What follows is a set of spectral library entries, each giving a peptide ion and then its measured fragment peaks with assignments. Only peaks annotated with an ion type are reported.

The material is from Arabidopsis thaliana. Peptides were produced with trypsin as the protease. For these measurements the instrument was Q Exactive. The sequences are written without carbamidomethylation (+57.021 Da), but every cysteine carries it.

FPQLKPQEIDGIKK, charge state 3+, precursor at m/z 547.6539
120.082 72 immonium F
129.103 100 y(1)-H2O
130.087 23 y(1)-NH3
147.113 29 y(1)
198.125 5 internal-PQ-CO
217.135 16 a(2)
226.120 33 internal-PQ
242.187 4 internal-LK
245.131 8 b(2)
257.199 5 y(2)-H2O
275.210 14 y(2)
339.204 13 internal-PQL
445.317 17 y(4)
468.246 3 internal-PQEI
498.631 60 y(13)+++
514.296 11 y(9)++
560.341 11 y(5)
578.341 4 y(10)++
634.886 9 y(11)++
673.425 8 y(6)
689.912 15 y(12)-H2O++
690.403 27 y(12)-NH3++
698.913 12 y(12)++
747.440 12 y(13)++
802.468 7 y(7)
1009.564 5 y(9)-H2O
1027.583 43 y(9)
1155.675 3 y(10)
Est. probability: 99%

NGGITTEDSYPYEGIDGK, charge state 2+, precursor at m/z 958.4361
129.103 14 y(1)-H2O
130.087 5 y(1)-NH3
136.076 7 immonium Y
143.118 7 internal-GI-CO
147.113 3 y(1)
155.046 7 b(2)-NH3
171.113 3 internal-GI
172.072 50 b(2)
185.093 3 internal-TT-H2O
203.104 3 internal-TT
204.135 15 y(2)
212.067 10 b(3)-NH3
215.140 4 internal-IT
229.094 100 b(3)
261.123 3 internal-YP
314.182 15 a(4)
319.163 18 y(3)
342.179 14 b(4)
390.166 9 internal-PYE
425.213 3 b(5)-H2O
426.199 8 b(5)-NH3
432.247 3 y(4)
489.268 36 y(5)
560.271 7 internal-PYEGI
600.296 3 y(6)-H2O
618.314 16 y(6)
655.308 3 b(7)-H2O
675.303 19 internal-PYEGID
781.369 7 y(7)
860.417 12 y(8)-H2O
878.429 96 y(8)
1041.492 17 y(9)
1128.529 17 y(10)
1243.550 16 y(11)
1354.582 3 y(12)-H2O
1372.594 11 y(12)
1473.642 14 y(13)
1574.691 26 y(14)
Est. probability: 99%

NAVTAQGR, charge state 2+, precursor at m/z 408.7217
145.098 1 internal-TA-CO
158.093 57 a(2)
169.062 2 b(2)-NH3
173.093 4 internal-TA
175.120 28 y(1)
183.114 6 internal-VT-H2O
186.088 35 b(2)
200.104 2 internal-AQ
201.124 4 internal-VT
232.141 5 y(2)
267.146 5 b(3)-H2O
268.131 6 b(3)-NH3
285.157 18 b(3)
343.176 4 y(3)-NH3
351.699 6 y(7)++
360.201 11 y(3)
369.178 1 b(4)-NH3
431.239 25 y(4)
515.260 2 y(5)-NH3
532.287 100 y(5)
613.349 1 y(6)-H2O
614.332 1 y(6)-NH3
631.356 59 y(6)
702.396 4 y(7)
Est. probability: 99%

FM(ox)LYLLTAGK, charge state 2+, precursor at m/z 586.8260
120.082 100 immonium F
129.103 21 y(1)-H2O
130.087 11 y(1)-NH3
136.077 25 immonium Y
147.114 14 y(1)
186.125 6 y(2)-H2O
187.109 4 y(2)-NH3
187.145 5 internal-LT-CO
197.130 8 internal-LT-H2O
204.136 17 y(2)
215.140 9 internal-LT
231.114 20 b(2)-CH4SO
249.162 7 internal-LY-CO
275.173 19 y(3)
277.156 17 internal-LY
295.113 33 b(2)
344.199 5 b(3)-CH4SO
376.222 30 y(4)
390.241 14 internal-LYL
408.196 12 b(3)
424.193 5 internal-M(ox)LY
489.308 19 y(5)
554.826 7 parent-CH4SO++
602.394 19 y(6)
765.456 31 y(7)
878.540 37 y(8)
961.573 5 y(9)-CH4SO
Est. probability: 99%

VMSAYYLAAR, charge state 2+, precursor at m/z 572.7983
136.077 15 immonium Y
175.120 30 y(1)
185.130 3 internal-LA
203.122 54 a(2)
219.080 2 internal-MS
231.118 15 b(2)
246.157 3 y(2)
300.139 3 b(3)-H2O
317.195 6 y(3)
322.140 3 internal-SAY
327.137 2 internal-YY
430.280 12 y(4)
593.342 25 y(5)
756.410 28 y(6)
827.445 19 y(7)
896.466 2 y(8)-H2O
914.478 100 y(8)
1045.518 13 y(9)
Est. probability: 99%

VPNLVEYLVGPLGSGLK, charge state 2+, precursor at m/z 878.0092
129.103 24 y(1)-H2O
130.087 10 y(1)-NH3
136.076 14 immonium Y
147.114 14 y(1)
169.134 18 a(2)
171.113 7 internal-LG
197.129 21 b(2)
200.140 8 internal-NL-CO
201.124 12 internal-VE-CO
212.104 44 internal-PN
228.135 8 internal-NL
229.120 10 internal-VE
311.172 32 b(3)
317.220 9 y(3)
325.188 66 internal-PNL
396.263 31 a(4)
404.253 9 y(4)
407.229 8 b(4)-NH3
424.258 63 b(4)
461.275 18 y(5)
495.329 10 a(5)
523.329 12 b(5)
553.302 17 internal-PNLVE
652.369 11 b(6)
671.416 31 y(7)
716.367 13 internal-PNLVEY
728.435 100 y(8)
827.504 52 y(9)
869.498 8 parent-NH3++
928.507 8 b(8)
940.594 34 y(10)
1103.656 43 y(11)
1214.671 9 y(12)-H2O
1232.694 64 y(12)
1331.767 35 y(13)
1333.754 10 b(13)-H2O
1444.836 8 y(14)
1558.889 11 y(15)
Est. probability: 99%